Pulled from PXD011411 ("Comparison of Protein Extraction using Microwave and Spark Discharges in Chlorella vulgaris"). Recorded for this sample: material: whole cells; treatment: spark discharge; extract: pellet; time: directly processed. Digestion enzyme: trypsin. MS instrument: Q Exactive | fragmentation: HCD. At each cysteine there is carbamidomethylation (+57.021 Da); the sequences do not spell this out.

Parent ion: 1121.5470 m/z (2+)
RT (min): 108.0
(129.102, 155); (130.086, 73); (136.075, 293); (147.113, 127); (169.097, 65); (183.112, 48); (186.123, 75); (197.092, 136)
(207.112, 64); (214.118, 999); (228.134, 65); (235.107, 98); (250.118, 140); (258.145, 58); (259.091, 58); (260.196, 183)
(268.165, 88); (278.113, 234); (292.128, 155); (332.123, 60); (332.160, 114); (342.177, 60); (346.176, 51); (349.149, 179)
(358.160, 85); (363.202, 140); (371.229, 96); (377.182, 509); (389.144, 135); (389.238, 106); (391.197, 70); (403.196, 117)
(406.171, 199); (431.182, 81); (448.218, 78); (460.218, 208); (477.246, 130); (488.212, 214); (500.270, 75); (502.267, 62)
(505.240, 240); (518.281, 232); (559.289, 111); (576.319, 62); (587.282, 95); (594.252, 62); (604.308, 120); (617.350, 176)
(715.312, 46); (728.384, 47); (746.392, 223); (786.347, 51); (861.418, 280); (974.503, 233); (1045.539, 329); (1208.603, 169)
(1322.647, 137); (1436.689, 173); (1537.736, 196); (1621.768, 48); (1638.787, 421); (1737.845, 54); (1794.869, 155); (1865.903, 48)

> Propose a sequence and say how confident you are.
VNYAGVTTNNYALDEVEELK (secure)

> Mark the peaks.
129.102 (y1-18) | 130.086 (y1-17) | 136.075 (imm Y) | 147.113 (y1) | 186.123 (a2) | 197.092 (b2-17) | 207.112 (int. YA-28) | 214.118 (b2) | 228.134 (int. AGV) | 235.107 (int. YA) | 250.118 (int. NY-28) | 258.145 (int. GVT) | 259.091 (int. EE) | 260.196 (y2) | 278.113 (int. NY) | 292.128 (int. YAG) | 349.149 (int. NYA) | 358.160 (int. LDE) | 371.229 (y3-18) | 377.182 (b3) | 389.238 (y3) | 391.197 (int. YAGV) | 406.171 (int. NYAG) | 448.218 (b4) | 477.246 (a5) | 488.212 (b5-17) | 500.270 (y4-18) | 505.240 (b5) | 518.281 (y4) | 587.282 (b6-17) | 604.308 (b6) | 617.350 (y5) | 728.384 (y6-18) | 746.392 (y6) | 861.418 (y7) | 974.503 (y8) | 1045.539 (y9) | 1208.603 (y10) | 1322.647 (y11) | 1436.689 (y12) | 1537.736 (y13) | 1621.768 (y14-17) | 1638.787 (y14) | 1737.845 (y15) | 1794.869 (y16) | 1865.903 (y17)

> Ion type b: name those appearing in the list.
b2, b3, b4, b5 and b6.